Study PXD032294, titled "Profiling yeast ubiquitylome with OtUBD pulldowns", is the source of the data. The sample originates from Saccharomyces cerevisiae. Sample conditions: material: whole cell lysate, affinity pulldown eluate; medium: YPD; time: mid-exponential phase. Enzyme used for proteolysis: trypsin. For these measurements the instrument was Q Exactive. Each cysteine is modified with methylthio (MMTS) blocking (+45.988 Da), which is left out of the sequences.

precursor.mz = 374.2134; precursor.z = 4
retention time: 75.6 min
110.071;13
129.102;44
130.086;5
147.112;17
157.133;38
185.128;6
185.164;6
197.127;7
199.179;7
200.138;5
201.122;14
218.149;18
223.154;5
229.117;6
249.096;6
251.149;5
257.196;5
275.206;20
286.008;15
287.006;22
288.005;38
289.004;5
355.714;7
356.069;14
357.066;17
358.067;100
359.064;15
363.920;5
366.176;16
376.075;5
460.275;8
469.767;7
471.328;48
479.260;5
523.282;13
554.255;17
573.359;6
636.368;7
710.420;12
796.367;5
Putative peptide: STHLDLENIPVKK
Chance of being right: 90%
Precursor mass error: -0.3 ppm
Explained intensity: 28%
Bond coverage: 4 of 12
Protein match: Myosin tail region-interacting protein MTI1 (BBC1, P47068)
Observed mass: 1492.824 Da
Residues whose order the peaks leave open: S1-D5, L6-I9, P10-V11
Fragment ions: {"110.071": "H immonium", "129.102": "y1-H2O+", "130.086": "y1-NH3+", "147.112": "y1+", "257.196": "y2-H2O+", "275.206": "y2+", "471.328": "y4+", "554.255": "b5+"}